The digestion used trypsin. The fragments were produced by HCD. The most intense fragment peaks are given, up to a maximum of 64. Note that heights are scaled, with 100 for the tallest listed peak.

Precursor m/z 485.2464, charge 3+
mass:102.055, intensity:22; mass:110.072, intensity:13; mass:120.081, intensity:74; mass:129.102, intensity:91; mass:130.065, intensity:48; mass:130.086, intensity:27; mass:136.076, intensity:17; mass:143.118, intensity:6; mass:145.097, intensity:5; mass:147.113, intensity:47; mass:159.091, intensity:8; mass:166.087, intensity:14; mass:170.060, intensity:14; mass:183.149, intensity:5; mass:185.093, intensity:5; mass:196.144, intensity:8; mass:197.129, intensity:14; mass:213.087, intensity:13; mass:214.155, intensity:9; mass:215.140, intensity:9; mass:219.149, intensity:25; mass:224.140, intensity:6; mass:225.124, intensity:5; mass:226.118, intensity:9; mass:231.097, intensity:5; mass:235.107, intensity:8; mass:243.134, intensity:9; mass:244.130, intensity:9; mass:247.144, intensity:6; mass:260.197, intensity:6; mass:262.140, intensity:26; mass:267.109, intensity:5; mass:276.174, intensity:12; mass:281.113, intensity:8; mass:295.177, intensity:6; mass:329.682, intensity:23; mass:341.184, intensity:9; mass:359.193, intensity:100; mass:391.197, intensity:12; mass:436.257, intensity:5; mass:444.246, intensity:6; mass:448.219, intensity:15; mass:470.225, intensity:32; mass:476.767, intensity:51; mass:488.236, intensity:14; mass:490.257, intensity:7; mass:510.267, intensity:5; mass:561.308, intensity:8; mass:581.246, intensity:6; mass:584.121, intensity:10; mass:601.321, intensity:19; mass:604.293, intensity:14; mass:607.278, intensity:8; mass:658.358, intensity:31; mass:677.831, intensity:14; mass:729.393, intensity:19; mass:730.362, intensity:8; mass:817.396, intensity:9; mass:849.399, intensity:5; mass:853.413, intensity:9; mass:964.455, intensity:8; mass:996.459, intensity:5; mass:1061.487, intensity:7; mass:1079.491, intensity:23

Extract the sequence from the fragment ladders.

For the precursor at m/z 485.2464 in charge state 3+, the neutral mass is 1452.717 Da.

For the y series, read from the C-terminus and start from water plus a proton (19.018):
y1 147.113: +128.095 = K
y2 262.140: +115.027 = D
y3 359.193: +97.053 = P
y4 488.236: +129.043 = E
y5 601.321: +113.085 = L/I
y6 730.362: +129.041 = E
y7 817.396: +87.034 = S
y8 964.455: +147.059 = F
y9 1079.491: +115.036 = D
Delta mass, final y ion to intact peptide (MH+): 374.23 = residues not identified by this step

The b-ion series, read from the N-terminus, with a start of 1.007 (one proton):
b2 247.144: +246.137 = perhaps F + V (order unknown)
b? 853.413: +606.269 = residues not identified by this step

Between the cleavages of b 247.144 and y 1079.491, by the precursor mass: 128.10 = K

Result: <246.137>KDFSELEPDK, incomplete where a mass is shown. Mass does not tell L from I, so L stands for either.

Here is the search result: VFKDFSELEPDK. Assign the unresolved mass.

The gap of 246.137 is VF, calculated 246.137.
Peptide mass: 1452.714 Da (calculated).

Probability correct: 0.99
Fragment matches: 359.193 y(3); 129.102 y(1)-H2O; 120.081 imm. F; 147.113 y(1); 470.225 y(4)-H2O; 130.086 y(1)-NH3; 262.140 y(2); 219.149 a(2); 1079.491 y(9); 102.055 imm. E; 601.321 y(5); 604.293 y(10) 2+; 677.831 y(11) 2+; 488.236 y(4); 213.087 internal PD; 391.197 internal FKD; 853.413 b(7); 817.396 y(7); 341.184 y(3)-H2O; 215.140 internal EL-CO; 244.130 y(2)-H2O; 243.134 internal EL; 730.362 y(6); 964.455 y(8); 235.107 internal FS; 1061.487 y(9)-H2O; 247.144 b(2); 225.124 internal EL-H2O; 185.093 internal PD-CO